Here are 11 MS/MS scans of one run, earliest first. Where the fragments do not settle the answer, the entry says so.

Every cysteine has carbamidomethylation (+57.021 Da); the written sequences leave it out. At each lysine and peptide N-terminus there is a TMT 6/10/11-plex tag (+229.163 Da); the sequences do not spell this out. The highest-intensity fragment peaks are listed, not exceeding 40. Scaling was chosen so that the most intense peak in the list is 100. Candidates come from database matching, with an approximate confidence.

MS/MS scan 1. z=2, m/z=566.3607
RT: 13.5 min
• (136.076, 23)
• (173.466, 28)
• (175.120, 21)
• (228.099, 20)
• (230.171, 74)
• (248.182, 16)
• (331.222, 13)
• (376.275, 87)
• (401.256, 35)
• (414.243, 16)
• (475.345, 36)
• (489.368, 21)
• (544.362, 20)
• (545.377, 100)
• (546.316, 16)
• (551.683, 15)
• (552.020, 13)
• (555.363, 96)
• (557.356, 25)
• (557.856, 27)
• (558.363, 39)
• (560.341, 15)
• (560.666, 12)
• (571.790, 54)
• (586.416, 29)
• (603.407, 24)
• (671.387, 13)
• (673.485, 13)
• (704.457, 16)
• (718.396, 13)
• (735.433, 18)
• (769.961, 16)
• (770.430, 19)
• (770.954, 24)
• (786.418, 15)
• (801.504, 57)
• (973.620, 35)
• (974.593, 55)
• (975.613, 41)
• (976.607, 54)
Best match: unassigned

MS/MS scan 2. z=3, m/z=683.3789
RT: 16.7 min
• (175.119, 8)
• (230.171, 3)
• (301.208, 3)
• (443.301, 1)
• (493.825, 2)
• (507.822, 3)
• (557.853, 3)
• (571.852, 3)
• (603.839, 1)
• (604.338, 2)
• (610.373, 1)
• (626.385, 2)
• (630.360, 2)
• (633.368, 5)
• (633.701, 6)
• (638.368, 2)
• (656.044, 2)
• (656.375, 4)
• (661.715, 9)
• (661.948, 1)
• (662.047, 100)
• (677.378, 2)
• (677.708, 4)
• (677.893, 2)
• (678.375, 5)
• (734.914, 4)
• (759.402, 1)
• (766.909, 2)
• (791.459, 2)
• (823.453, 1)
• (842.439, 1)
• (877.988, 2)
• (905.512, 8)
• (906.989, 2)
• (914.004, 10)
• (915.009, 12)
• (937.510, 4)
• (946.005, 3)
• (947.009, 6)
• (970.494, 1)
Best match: GLKQEQM(+15.99)ENILDR
ID confidence: fairly confident, 90%
Precursor mass error: +0.5 ppm; From protein: cGMP-dependent protein kinase (CPKG1, Q695H0)
Annotation: y1+ at 175.119, y5+ at 630.360, y6+ at 759.402, b4++ at 443.301, b5++ at 507.822, b6++ at 571.852, b9++ at 766.909, b10++ at 823.453, b12++ at 937.510, y7-CH4SO+ at 842.439, y8-CH4SO+ at 970.494, precursor-CH4SO+++ at 662.047, precursor-H2O+++ at 677.378, precursor-NH3+++ at 677.708, cleaved tag at 230.171

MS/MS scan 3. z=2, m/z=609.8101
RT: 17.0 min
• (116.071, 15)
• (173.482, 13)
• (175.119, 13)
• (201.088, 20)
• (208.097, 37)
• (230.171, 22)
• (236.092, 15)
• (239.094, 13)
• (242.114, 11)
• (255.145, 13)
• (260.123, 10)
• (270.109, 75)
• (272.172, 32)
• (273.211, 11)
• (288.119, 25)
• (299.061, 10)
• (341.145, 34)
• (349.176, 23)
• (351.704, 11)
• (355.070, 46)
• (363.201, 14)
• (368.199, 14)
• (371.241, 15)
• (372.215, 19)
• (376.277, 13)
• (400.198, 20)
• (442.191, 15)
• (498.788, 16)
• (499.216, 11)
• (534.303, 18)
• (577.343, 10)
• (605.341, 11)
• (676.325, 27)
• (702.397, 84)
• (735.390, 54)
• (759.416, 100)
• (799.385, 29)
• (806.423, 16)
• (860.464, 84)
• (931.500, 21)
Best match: not identified

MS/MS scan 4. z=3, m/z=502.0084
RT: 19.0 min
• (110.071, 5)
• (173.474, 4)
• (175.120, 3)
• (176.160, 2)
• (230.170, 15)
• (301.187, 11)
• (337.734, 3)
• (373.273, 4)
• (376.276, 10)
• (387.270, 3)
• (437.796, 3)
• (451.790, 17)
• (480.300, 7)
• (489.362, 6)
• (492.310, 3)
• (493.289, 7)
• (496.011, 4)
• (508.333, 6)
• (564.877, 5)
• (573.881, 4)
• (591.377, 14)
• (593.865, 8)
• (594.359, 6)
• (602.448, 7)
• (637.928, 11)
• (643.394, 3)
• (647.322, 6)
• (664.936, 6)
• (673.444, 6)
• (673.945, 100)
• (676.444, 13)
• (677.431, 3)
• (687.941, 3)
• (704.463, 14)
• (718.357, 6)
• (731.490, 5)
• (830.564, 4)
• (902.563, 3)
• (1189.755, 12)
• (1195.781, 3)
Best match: SKVEIIK
ID confidence: confident, 99%
Precursor mass error: +1.9 ppm; From protein: Uncharacterized protein (CHLRE_08g365692v5, A0A2K3DGU2)
Annotation: y1+ at 376.276, y2+ at 489.362, y3+ at 602.448, y4+ at 731.490, y5+ at 830.564, b2++ at 337.734, b3++ at 387.270, b4+ at 902.563, b4++ at 451.790, b5++ at 508.333, b6++ at 564.877, precursor-H2O+++ at 496.011, cleaved tag at 230.170

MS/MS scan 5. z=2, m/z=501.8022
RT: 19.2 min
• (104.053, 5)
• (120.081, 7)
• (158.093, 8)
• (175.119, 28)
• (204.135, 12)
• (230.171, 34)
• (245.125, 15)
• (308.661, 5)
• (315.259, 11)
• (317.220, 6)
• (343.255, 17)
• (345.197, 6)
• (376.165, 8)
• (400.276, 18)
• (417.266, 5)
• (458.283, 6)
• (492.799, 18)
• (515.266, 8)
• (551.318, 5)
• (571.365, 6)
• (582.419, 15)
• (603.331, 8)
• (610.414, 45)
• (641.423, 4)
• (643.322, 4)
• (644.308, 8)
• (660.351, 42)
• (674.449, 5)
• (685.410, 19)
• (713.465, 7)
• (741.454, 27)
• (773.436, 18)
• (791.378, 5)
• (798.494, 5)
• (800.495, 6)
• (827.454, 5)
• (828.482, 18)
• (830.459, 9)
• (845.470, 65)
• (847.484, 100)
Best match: LGPIMSR
ID confidence: confident, 99%
Precursor mass error: +0.4 ppm; From protein: 1,3-beta-glucan synthase (CHLRE_13g574900v5, A0A2K3CZX6)
Annotation: y1+ at 175.119, y5+ at 603.331, y6+ at 660.351, b1+ at 343.255, b2+ at 400.276, b4+ at 610.414, b5+ at 741.454, b6+ at 828.482, y1-NH3+ at 158.093, y2-NH3+ at 245.125, y3-NH3+ at 376.165, y6-NH3+ at 643.322, a1+ at 315.259, a4+ at 582.419, a6+ at 800.495, precursor-H2O++ at 492.799, imm(M) at 104.053, cleaved tag at 230.171

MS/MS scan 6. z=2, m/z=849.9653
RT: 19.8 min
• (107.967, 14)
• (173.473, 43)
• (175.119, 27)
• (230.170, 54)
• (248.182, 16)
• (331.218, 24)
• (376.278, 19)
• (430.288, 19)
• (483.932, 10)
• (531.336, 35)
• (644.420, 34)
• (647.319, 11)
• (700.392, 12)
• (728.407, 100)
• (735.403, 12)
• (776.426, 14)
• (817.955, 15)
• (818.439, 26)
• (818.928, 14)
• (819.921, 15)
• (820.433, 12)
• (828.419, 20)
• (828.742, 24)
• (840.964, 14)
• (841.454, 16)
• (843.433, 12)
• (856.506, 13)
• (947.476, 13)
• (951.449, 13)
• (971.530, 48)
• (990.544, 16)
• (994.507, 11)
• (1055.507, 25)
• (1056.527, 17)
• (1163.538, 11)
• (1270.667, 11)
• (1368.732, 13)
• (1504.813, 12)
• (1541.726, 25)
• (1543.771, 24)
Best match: TVTLPDDPTGAVQR
ID confidence: fairly confident, 95%
Precursor mass error: +0.6 ppm
Annotation: y1+ at 175.119, y7+ at 728.407, y8+ at 843.433, y10+ at 1055.507, b1+ at 331.218, b2+ at 430.288, b3+ at 531.336, b4+ at 644.420, b6+ at 856.506, b7+ at 971.530, precursor-H2O++ at 840.964, precursor-NH3++ at 841.454, cleaved tag at 230.170

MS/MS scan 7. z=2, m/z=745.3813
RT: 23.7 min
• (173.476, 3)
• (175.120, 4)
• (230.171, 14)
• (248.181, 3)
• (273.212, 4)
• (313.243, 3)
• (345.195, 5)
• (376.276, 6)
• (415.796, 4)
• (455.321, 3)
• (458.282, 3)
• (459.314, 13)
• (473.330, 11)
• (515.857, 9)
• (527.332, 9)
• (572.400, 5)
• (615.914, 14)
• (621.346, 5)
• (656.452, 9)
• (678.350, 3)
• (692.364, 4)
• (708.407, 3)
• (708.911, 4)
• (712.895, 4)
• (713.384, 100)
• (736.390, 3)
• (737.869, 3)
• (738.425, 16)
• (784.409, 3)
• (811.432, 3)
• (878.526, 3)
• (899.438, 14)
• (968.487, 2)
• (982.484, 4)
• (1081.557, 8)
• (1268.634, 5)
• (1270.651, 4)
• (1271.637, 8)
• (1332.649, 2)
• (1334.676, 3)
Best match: DLYYDM(+15.99)VLGR
ID confidence: fairly confident, 90%
Precursor mass error: -0.3 ppm; From protein: Pyruvate dehydrogenase E1 component subunit alpha (CHLRE_02g099850v5, A0A2K3E272)
Annotation: y1+ at 175.120, b1+ at 345.195, b2+ at 458.282, b3+ at 621.346, b4+ at 784.409, b5+ at 899.438, y5-CH4SO+ at 527.332, y8-CH4SO+ at 968.487, precursor-CH4SO++ at 713.384, cleaved tag at 230.171

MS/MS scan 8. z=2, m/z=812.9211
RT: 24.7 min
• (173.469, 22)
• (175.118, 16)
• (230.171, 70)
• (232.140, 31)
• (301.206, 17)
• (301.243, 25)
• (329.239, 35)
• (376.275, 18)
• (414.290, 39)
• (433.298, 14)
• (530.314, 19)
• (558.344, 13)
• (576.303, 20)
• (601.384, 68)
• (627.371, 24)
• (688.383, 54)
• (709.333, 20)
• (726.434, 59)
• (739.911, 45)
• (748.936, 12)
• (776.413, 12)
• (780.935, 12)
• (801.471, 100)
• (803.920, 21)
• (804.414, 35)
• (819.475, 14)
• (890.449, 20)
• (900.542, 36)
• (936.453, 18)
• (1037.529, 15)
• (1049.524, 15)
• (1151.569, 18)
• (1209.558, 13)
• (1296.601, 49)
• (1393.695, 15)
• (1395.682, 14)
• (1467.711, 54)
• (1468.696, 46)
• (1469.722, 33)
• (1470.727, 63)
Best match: VSCLSNFNLEGR
ID confidence: confident, 99%
Precursor mass error: +2.1 ppm; From protein: Serine/threonine-protein phosphatase 2A 55 kDa regulatory subunit B (CHLRE_01g055420v5, A8JCR1)
Annotation: y1+ at 175.118, y2+ at 232.140, y8+ at 936.453, y9+ at 1049.524, y10+ at 1209.558, y11+ at 1296.601, b1+ at 329.239, b3+ at 576.303, b5+ at 776.413, b6+ at 890.449, b7+ at 1037.529, b8+ at 1151.569, b10+ at 1393.695, a1+ at 301.243, precursor-H2O++ at 803.920, precursor-NH3++ at 804.414, cleaved tag at 230.171

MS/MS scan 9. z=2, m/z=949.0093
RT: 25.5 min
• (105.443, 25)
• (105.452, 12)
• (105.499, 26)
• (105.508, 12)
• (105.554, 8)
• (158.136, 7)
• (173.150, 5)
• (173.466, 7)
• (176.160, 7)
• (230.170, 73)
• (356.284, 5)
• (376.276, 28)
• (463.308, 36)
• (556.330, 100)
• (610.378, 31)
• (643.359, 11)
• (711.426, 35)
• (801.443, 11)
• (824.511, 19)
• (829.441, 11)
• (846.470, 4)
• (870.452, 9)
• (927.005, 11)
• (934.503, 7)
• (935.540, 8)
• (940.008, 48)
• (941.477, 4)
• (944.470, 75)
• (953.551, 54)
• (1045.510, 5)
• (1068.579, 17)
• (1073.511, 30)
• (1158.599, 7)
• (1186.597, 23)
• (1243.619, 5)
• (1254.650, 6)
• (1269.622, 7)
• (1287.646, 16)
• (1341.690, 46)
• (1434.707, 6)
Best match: unidentified

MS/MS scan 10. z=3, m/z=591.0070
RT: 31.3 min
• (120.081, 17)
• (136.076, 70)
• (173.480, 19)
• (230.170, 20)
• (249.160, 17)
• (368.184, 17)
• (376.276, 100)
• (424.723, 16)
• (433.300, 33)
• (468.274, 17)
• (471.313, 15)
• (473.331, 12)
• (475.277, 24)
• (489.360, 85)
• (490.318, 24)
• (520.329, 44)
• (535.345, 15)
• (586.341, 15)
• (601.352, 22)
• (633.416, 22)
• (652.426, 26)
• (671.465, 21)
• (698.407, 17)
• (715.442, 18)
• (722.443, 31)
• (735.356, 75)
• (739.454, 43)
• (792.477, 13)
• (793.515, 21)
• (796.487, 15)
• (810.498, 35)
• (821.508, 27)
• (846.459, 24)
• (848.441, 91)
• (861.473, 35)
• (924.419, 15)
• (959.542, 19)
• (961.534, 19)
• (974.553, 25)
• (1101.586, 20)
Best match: TM(+15.99)GAELLASYIK
ID confidence: fairly confident, 95%
Precursor mass error: -0.6 ppm; From protein: Uncharacterized protein (CHLRE_01g024950v5, A0A2K3E6D4)
Annotation: y1+ at 376.276, y2+ at 489.360, y3+ at 652.426, y4+ at 739.454, y5+ at 810.498, b5+ at 735.356, b6+ at 848.441, b7+ at 961.534, y5-H2O+ at 792.477, b9-H2O+ at 1101.586, imm(Y) at 136.076, cleaved tag at 230.170

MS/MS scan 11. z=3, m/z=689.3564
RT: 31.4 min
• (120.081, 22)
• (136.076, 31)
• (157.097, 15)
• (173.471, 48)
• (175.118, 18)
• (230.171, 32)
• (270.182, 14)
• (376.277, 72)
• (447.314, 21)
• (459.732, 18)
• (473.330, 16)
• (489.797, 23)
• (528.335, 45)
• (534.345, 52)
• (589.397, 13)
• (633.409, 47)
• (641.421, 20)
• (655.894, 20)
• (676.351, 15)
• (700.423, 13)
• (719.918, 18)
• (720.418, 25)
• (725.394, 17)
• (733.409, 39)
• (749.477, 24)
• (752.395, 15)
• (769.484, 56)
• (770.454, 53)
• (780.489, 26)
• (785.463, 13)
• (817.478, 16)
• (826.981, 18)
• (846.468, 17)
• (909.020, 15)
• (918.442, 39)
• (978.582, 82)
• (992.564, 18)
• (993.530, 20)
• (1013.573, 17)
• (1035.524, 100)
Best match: SQSGSNQLPWFTDITR
ID confidence: leaning, 80%
Annotation: y1+ at 175.118, y6+ at 752.395, y8+ at 1035.524, b5+ at 676.351, b7+ at 918.442, imm(F) at 120.081, cleaved tag at 230.171

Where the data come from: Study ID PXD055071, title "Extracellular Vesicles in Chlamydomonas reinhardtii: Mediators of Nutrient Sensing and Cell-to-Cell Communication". The specimen is from Chlamydomonas reinhardtii. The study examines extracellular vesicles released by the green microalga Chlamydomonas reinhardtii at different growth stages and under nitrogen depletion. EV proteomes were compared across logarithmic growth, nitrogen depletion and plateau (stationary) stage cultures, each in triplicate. The peptides result from digestion with trypsin. Spectra were recorded on Orbitrap Fusion using HCD fragmentation.